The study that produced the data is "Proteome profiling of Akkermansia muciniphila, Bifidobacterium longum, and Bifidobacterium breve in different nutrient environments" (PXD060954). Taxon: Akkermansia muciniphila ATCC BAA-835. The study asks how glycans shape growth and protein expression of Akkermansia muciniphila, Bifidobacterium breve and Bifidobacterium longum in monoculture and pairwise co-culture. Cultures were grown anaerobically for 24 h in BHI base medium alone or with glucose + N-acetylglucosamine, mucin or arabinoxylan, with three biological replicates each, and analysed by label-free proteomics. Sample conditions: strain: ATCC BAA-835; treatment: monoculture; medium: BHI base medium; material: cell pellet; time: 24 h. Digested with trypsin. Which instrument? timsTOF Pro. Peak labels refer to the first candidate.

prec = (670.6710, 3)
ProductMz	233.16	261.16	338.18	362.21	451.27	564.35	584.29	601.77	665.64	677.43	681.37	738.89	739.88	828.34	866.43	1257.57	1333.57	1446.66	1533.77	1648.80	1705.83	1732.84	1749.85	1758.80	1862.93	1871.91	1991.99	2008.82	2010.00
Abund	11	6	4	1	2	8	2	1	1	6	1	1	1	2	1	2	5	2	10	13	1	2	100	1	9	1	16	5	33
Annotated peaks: 338.18 y2 +YR, 451.27 y3 +L, 564.35 y4 +L, 677.43 y5 +L, 681.37 y11 2+, 738.89 y12 2+ +D, 1533.77 y13 +G, 1648.80 y14 +D, 1749.85 y15 +T, 1862.93 y16 +I, 261.16 b2 +FI, 362.21 b3 +T, 601.77 b11 2+, 1333.57 b12 +M, 1446.66 b13 +L, 1732.84 y15-NH3, 866.43 y15-H2O 2+, 233.16 a2, 2010.00 precursor
What it could be:
  FITDGDRAPDNMLLLYR (secure)
Calculated mass: 2009.0040 Da
Precursor error: -6.4 ppm
Matched intensity: 87%
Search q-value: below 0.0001
Protein: Dihydroorotase, multifunctional complex type (Amuc_0111, B2ULR2)
Order taken from the database: R7-N11, Y16-R17